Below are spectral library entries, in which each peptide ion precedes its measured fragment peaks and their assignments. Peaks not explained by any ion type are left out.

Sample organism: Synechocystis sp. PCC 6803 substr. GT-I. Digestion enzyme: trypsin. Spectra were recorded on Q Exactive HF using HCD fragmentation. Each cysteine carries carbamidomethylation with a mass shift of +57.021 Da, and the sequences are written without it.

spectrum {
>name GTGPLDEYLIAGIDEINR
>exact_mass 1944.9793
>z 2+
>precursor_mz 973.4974
m/z (Th) & Height & Ion \\
136.0759 & 0.028 & immonium Y \\
155.0815 & 0.041 & internal-GP \\
175.1191 & 0.050 & y1 \\
183.1493 & 0.042 & internal-PL-CO \\
198.0876 & 0.020 & b3-H2O \\
211.1446 & 0.024 & internal-PL \\
249.1599 & 0.015 & internal-YL-CO \\
268.1659 & 0.033 & internal-GPL \\
277.1545 & 0.013 & internal-YL \\
289.1621 & 0.065 & y2 \\
295.1434 & 0.031 & b4-H2O \\
313.1522 & 0.019 & b4 \\
326.1711 & 0.109 & internal-PLD \\
383.1924 & 0.130 & internal-GPLD \\
398.2400 & 0.051 & a5 \\
402.2459 & 0.059 & y3 \\
408.1400 & 0.021 & internal-DEY \\
408.2244 & 0.075 & b5-H2O \\
426.2345 & 0.041 & b5 \\
455.2132 & 0.042 & internal-PLDE \\
521.2261 & 0.028 & internal-LDEY \\
523.2516 & 0.122 & b6-H2O \\
531.2887 & 0.156 & y4 \\
541.2623 & 0.044 & b6 \\
618.2786 & 0.030 & internal-PLDEY \\
646.3156 & 0.172 & y5 \\
652.2933 & 0.101 & b7-H2O \\
670.3038 & 0.036 & b7 \\
731.3626 & 0.040 & internal-PLDEYL \\
759.4000 & 0.063 & y6 \\
799.3970 & 0.019 & y7-NH3 \\
805.3712 & 0.021 & a8 \\
815.3566 & 0.103 & b8-H2O \\
816.4223 & 0.620 & y7 \\
833.3665 & 0.045 & b8 \\
865.9528 & 0.037 & y15 2+ \\
870.4362 & 0.023 & y8-NH3 \\
887.4586 & 1.000 & y8 \\
894.4613 & 0.017 & y16 2+ \\
918.4595 & 0.027 & a9 \\
928.4410 & 0.134 & b9-H2O \\
946.4509 & 0.054 & b9 \\
1000.5433 & 0.684 & y9 \\
1031.5411 & 0.013 & a10 \\
1041.5271 & 0.078 & b10-H2O \\
1059.5363 & 0.034 & b10 \\
1112.5662 & 0.028 & b11-H2O \\
1113.6279 & 0.514 & y10 \\
1130.5795 & 0.025 & b11 \\
1276.6910 & 0.418 & y11 \\
1387.7186 & 0.029 & y12-H2O \\
1405.7325 & 0.260 & y12 \\
1520.7605 & 0.257 & y13 \\
1633.8436 & 0.038 & y14 \\
}
Estimated confidence: secure

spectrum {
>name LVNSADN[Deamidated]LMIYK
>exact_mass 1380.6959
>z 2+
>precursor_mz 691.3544
m/z (Th) & Height & Ion \\
129.1023 & 0.049 & y1-H2O \\
130.0865 & 0.031 & y1-NH3 \\
131.0817 & 0.014 & internal-SA-CO \\
136.0758 & 0.056 & immonium Y \\
147.1128 & 0.099 & y1 \\
159.0765 & 0.019 & internal-SA \\
174.0876 & 0.079 & internal-NS-CO \\
184.0717 & 0.018 & internal-NS-H2O \\
185.1650 & 1.000 & a2 \\
201.1239 & 0.039 & internal-N[Deamidated]L-CO \\
202.0826 & 0.131 & internal-NS \\
213.1600 & 0.497 & b2 \\
214.1186 & 0.053 & internal-VN \\
229.1182 & 0.017 & internal-N[Deamidated]L \\
245.1320 & 0.020 & internal-LM \\
255.1089 & 0.029 & internal-NSA-H2O \\
273.1199 & 0.035 & internal-NSA \\
292.1656 & 0.024 & y2-H2O \\
310.1761 & 0.263 & y2 \\
327.2027 & 0.082 & b3 \\
344.1460 & 0.015 & internal-DN[Deamidated]L \\
360.1582 & 0.041 & internal-N[Deamidated]LM \\
388.1472 & 0.020 & internal-NSAD \\
396.2247 & 0.019 & b4-H2O \\
414.2364 & 0.019 & b4 \\
423.2603 & 0.110 & y3 \\
467.2602 & 0.010 & b5-H2O \\
473.2434 & 0.020 & internal-N[Deamidated]LMI \\
475.1863 & 0.021 & internal-DN[Deamidated]LM \\
554.3016 & 0.142 & y4 \\
576.2748 & 0.025 & y10-H2O 2+ \\
667.3853 & 0.200 & y5 \\
782.4124 & 0.208 & y6 \\
897.4396 & 0.196 & y7 \\
968.4771 & 0.176 & y8 \\
1037.4932 & 0.023 & y9-H2O \\
1054.5229 & 0.015 & b10-H2O \\
1055.5065 & 0.172 & y9 \\
1151.5447 & 0.038 & y10-H2O \\
1152.5281 & 0.076 & y10-NH3 \\
1169.5519 & 0.353 & y10 \\
1268.6261 & 0.025 & y11 \\
}
Estimated confidence: secure